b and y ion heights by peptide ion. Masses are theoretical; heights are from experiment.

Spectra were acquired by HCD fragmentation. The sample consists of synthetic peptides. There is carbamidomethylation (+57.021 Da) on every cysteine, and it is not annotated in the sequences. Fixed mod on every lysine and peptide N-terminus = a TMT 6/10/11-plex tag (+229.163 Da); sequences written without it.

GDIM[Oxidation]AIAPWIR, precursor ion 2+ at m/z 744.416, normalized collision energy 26
#1 m/z 175.119 (0.770) (y1)
#2 m/z 287.192 (0.090) (b1)
#3 m/z 402.219 (1.000) (b2)
#4 m/z 515.303 (0.310) (b3)
#5 m/z 571.335 (0.410) (y4)
#6 m/z 642.372 (0.330) (y5)
#7 m/z 662.338 (0.120) (b4)
#8 m/z 733.375 (0.180) (b5)
#9 m/z 755.456 (0.190) (y6)
#10 m/z 826.493 (0.230) (y7)
#11 m/z 846.459 (0.460) (b6)
#12 m/z 917.496 (0.950) (b7)
#13 m/z 973.529 (0.170) (y8)
#14 m/z 1086.613 (0.590) (y9)
#15 m/z 1200.628 (0.140) (b9)
#16 m/z 1201.640 (0.130) (y10)
#17 m/z 1313.713 (0.280) (b10)

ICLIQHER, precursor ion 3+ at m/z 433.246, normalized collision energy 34
#1 m/z 175.119 (0.350) (y1)
#2 m/z 221.114 (0.100) (y3^2)
#3 m/z 304.162 (0.160) (y2)
#4 m/z 341.685 (0.010) (y5^2)
#5 m/z 343.254 (0.300) (b1)
#6 m/z 441.220 (0.530) (y3)
#7 m/z 478.243 (0.020) (y7^2)
#8 m/z 503.285 (1.000) (b2)
#9 m/z 569.279 (0.720) (y4)
#10 m/z 616.369 (0.680) (b3)
#11 m/z 682.363 (0.170) (y5)
#12 m/z 729.453 (0.150) (b4)
#13 m/z 795.447 (0.030) (y6)
#14 m/z 857.512 (0.040) (b5)

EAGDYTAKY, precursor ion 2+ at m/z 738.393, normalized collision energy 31
#1 m/z 182.081 (0.050) (y1)
#2 m/z 359.213 (0.370) (b1)
#3 m/z 430.250 (0.190) (b2)
#4 m/z 487.271 (0.100) (b3)
#5 m/z 539.339 (0.260) (y2)
#6 m/z 602.298 (1.000) (b4)
#7 m/z 610.376 (0.280) (y3)
#8 m/z 647.856 (0.670) (b8^2)
#9 m/z 711.424 (0.280) (y4)
#10 m/z 765.362 (0.210) (b5)
#11 m/z 866.409 (0.260) (b6)
#12 m/z 874.487 (0.780) (y5)
#13 m/z 937.446 (0.300) (b7)
#14 m/z 989.514 (0.120) (y6)
#15 m/z 1046.536 (0.320) (y7)
#16 m/z 1117.573 (0.490) (y8)

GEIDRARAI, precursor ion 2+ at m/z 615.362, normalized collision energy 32
#1 m/z 287.192 (0.030) (b1)
#2 m/z 293.693 (0.030) (y5^2)
#3 m/z 359.240 (0.050) (y3)
#4 m/z 407.748 (0.060) (y7^2)
#5 m/z 416.234 (0.160) (b2)
#6 m/z 430.277 (0.080) (y4)
#7 m/z 514.296 (0.530) (b7^2)
#8 m/z 529.318 (0.070) (b3)
#9 m/z 549.815 (0.550) (b8^2)
#10 m/z 586.378 (0.930) (y5)
#11 m/z 644.345 (1.000) (b4)
#12 m/z 701.405 (0.030) (y6)
#13 m/z 800.446 (0.030) (b5)
#14 m/z 814.489 (0.040) (y7)

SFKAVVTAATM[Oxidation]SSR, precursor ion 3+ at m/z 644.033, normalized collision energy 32
#1 m/z 175.119 (0.200) (y1)
#2 m/z 446.786 (0.400) (b4^2)
#3 m/z 496.321 (1.000) (b5^2)
#4 m/z 545.855 (0.800) (b6^2)
#5 m/z 596.379 (0.400) (b7^2)
#6 m/z 631.897 (0.400) (b8^2)
#7 m/z 667.416 (0.400) (b9^2)
#8 m/z 717.940 (0.200) (b10^2)
#9 m/z 840.388 (0.200) (y8)
#10 m/z 939.456 (0.200) (y9)

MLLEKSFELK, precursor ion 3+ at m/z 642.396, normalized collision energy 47
#1 m/z 361.211 (1.000) (b1)
#2 m/z 376.276 (0.560) (y1)
#3 m/z 474.295 (0.690) (b2)
#4 m/z 489.360 (0.320) (y2)
#5 m/z 537.343 (0.050) (b5^2)
#6 m/z 580.859 (0.060) (b6^2)
#7 m/z 587.379 (0.330) (b3)
#8 m/z 605.384 (0.080) (y6^2)
#9 m/z 618.402 (0.160) (y3)
#10 m/z 654.393 (0.050) (b7^2)
#11 m/z 669.905 (0.030) (y7^2)
#12 m/z 716.421 (0.260) (b4)
#13 m/z 718.915 (0.070) (b8^2)
#14 m/z 726.447 (0.040) (y8^2)
#15 m/z 765.471 (0.130) (y4)
#16 m/z 782.989 (0.020) (y9^2)
#17 m/z 852.503 (0.170) (y5)
#18 m/z 1338.803 (0.020) (y7)

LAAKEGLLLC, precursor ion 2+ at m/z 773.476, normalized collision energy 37
#1 m/z 179.048 (0.210) (y1)
#2 m/z 292.133 (0.100) (y2)
#3 m/z 343.254 (0.190) (b1)
#4 m/z 414.291 (0.120) (b2)
#5 m/z 485.328 (0.070) (b3)
#6 m/z 486.318 (0.190) (b5^2)
#7 m/z 514.829 (0.440) (b6^2)
#8 m/z 571.371 (1.000) (b7^2)
#9 m/z 627.913 (0.900) (b8^2)
#10 m/z 684.455 (0.310) (b9^2)
#11 m/z 842.586 (0.030) (b4)
#12 m/z 971.629 (0.020) (b5)
#13 m/z 1028.651 (0.040) (b6)
#14 m/z 1061.623 (0.030) (y7)
#15 m/z 1132.660 (0.040) (y8)
#16 m/z 1141.734 (0.050) (b7)
#17 m/z 1203.697 (0.060) (y9)
#18 m/z 1254.819 (0.030) (b8)

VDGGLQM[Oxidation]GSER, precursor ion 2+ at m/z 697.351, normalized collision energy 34
#1 m/z 175.119 (0.500) (y1)
#2 m/z 304.162 (0.040) (y2)
#3 m/z 329.239 (0.380) (b1)
#4 m/z 391.194 (0.020) (y3)
#5 m/z 444.266 (1.000) (b2)
#6 m/z 448.215 (0.110) (y4)
#7 m/z 501.287 (0.050) (b3)
#8 m/z 558.308 (0.070) (b4)
#9 m/z 671.393 (0.200) (b5)
#10 m/z 723.309 (0.020) (y6)
#11 m/z 799.451 (0.220) (b6)
#12 m/z 893.415 (0.020) (y8)
#13 m/z 946.487 (0.040) (b7)
#14 m/z 950.436 (0.240) (y9)
#15 m/z 1003.508 (0.020) (b8)
#16 m/z 1065.463 (0.100) (y10)
#17 m/z 1090.540 (0.020) (b9)
#18 m/z 1219.583 (0.050) (b10)

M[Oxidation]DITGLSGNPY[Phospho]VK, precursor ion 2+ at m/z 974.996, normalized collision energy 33
#1 m/z 376.276 (0.890) (y1)
#2 m/z 377.206 (0.100) (b1)
#3 m/z 475.344 (0.230) (y2)
#4 m/z 492.233 (0.350) (b2)
#5 m/z 605.317 (0.200) (b3)
#6 m/z 706.364 (0.140) (b4)
#7 m/z 718.374 (0.040) (y3)
#8 m/z 763.386 (0.090) (b5)
#9 m/z 815.427 (1.000) (y4)
#10 m/z 876.470 (0.190) (b6)
#11 m/z 929.469 (0.130) (y5)
#12 m/z 963.502 (0.080) (b7)
#13 m/z 986.491 (0.220) (y6)
#14 m/z 1020.523 (0.040) (b8)
#15 m/z 1073.523 (0.240) (y7)
#16 m/z 1134.566 (0.250) (b9)
#17 m/z 1186.607 (0.050) (y8)
#18 m/z 1243.629 (0.170) (y9)
#19 m/z 1344.676 (0.130) (y10)
#20 m/z 1457.760 (0.090) (y11)
#21 m/z 1572.787 (0.050) (y12)
#22 m/z 1573.717 (0.070) (b12)

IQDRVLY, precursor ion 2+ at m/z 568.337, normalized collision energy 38
#1 m/z 182.081 (0.200) (y1)
#2 m/z 295.165 (0.180) (y2)
#3 m/z 343.254 (0.410) (b1)
#4 m/z 371.724 (1.000) (b4^2)
#5 m/z 421.258 (0.310) (b5^2)
#6 m/z 471.313 (0.380) (b2)
#7 m/z 477.800 (0.310) (b6^2)
#8 m/z 550.335 (0.640) (y4)
#9 m/z 586.340 (0.700) (b3)
#10 m/z 665.362 (0.080) (y5)
#11 m/z 742.441 (0.050) (b4)
#12 m/z 793.420 (0.330) (y6)